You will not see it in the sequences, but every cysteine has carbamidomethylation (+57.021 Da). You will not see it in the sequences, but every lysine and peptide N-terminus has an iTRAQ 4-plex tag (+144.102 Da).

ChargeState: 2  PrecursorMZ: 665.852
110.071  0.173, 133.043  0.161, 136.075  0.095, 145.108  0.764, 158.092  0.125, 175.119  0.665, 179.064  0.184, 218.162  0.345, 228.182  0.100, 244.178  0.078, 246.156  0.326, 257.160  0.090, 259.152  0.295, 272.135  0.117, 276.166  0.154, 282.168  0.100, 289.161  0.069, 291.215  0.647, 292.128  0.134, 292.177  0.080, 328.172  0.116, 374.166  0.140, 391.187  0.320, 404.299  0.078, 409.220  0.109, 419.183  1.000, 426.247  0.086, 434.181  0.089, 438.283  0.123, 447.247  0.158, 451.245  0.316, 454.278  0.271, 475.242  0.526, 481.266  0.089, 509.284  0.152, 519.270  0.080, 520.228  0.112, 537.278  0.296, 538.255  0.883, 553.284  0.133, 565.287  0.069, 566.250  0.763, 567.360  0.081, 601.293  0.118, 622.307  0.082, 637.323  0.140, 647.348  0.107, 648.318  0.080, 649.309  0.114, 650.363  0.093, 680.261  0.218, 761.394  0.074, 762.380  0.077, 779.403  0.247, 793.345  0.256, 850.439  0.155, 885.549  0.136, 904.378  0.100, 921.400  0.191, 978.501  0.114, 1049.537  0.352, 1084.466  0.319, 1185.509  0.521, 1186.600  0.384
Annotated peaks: 175.119: y1, 779.403: y7, 850.439: y8, 978.501: y9, 1049.537: y10, 282.168: b1, 481.266: b3, 158.092: y1-NH3, 257.160: y2-NH3, 647.348: y6-NH3, 761.394: y7-H2O, 762.380: y7-NH3, 110.071: Imm-H, 145.108: cleaved tag
Top candidate: HAQAN(+0.98)GFSVVR
Conf.: 0.75

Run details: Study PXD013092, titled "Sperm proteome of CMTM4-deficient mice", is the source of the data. Organism: Mus musculus. Experimental condition: material: sperm; itraq mix: Cmtm4 knockout and wild type. Peptides were generated by digestion with trypsin. Which instrument? Q Exactive.